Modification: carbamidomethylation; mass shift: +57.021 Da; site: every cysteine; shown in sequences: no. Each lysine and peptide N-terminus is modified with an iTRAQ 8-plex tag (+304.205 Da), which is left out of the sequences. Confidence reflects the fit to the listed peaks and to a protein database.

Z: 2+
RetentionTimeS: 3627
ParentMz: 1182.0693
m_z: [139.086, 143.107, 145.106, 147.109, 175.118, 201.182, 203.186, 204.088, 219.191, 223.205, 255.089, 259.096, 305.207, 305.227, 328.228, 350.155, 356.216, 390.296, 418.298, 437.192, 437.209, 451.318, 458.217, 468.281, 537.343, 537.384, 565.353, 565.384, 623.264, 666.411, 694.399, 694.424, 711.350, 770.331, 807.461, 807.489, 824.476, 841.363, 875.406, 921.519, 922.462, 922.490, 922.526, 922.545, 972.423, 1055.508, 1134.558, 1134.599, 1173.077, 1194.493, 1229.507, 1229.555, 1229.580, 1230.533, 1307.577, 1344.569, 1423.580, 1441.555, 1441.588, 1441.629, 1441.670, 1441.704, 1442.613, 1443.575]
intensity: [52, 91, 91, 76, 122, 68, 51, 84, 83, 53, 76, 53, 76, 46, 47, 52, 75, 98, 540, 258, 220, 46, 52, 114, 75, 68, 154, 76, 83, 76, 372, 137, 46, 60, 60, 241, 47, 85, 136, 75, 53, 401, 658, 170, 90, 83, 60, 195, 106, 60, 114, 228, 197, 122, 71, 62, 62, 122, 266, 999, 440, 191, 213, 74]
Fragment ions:
y1: 175.118
y3: 437.192
y5: 623.264
y6: 770.331
y7: 841.363
y8: 972.423
y11: 1229.555
y12: 1344.569
y13: 1441.629
b1: 418.298
b2: 565.353
b3: 694.399
b4: 807.489
b5: 922.526
b7: 1134.599
y13-H2O: 1423.580
a1: 390.296
a2: 537.384
a3: 666.411
parent-H2O^2: 1173.077
int. MAF: 350.155
intact tag: 305.207
y13 iso1: 1442.613
Top candidate: LFEIDPDGTVMAFADMMR 0.99
PTMs: only the fixed ones | Precursor mass error: -3.1 ppm | Share of listed intensity explained: 52% | Bonds covered: 13 of 17 | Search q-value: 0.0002 | Stretches of unproven order: G8-V10, A14-D15

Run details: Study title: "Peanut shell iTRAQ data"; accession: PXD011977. organism=Arachis hypogaea. Experimental condition: run type: fraction series; material: shell; extract: high-pH reversed-phase peptide fraction; itraq channels: mixed treatment conditions. Peptides were generated by digestion with trypsin. Spectra were acquired on TripleTOF 5600.